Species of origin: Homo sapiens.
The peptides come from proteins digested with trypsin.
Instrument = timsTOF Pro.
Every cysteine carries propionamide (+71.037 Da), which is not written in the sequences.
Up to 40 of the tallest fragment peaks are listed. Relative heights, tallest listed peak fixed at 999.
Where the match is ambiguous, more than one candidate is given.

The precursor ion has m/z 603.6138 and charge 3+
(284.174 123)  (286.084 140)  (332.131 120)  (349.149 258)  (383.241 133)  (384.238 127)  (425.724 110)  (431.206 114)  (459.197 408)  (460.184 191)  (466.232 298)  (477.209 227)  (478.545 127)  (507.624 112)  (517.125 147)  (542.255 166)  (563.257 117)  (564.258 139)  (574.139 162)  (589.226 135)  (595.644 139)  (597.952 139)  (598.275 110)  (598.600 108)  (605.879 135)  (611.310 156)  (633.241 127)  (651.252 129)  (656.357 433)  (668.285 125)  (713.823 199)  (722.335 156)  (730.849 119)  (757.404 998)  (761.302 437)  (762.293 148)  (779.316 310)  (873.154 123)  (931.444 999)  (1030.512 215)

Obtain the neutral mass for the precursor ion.
The calculation (m/z − 1.00728) × 3 returns 1807.820 Da.

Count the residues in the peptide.
Residue count: 14.

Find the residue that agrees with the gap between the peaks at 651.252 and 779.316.
With a residue mass of 128.059, glutamine (Q) matches the gap of 128.064.

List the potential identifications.
QGYQCQVCTCVVHK 0.99

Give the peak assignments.
931.444: y7 | 757.404: y6 | 761.302: b6-H2O | 656.357: y5 | 459.197: b4-H2O | 779.316: b6 | 466.232: y7²⁺ | 349.149: b3 | 477.209: b4 | 1030.512: y8 | 460.184: b4-NH3 | 722.335: y11-NH3²⁺ | 762.293: b6-NH3 | 383.241: y3 | 651.252: b5 | 633.241: b5-H2O | 284.174: y2 | 730.849: y11²⁺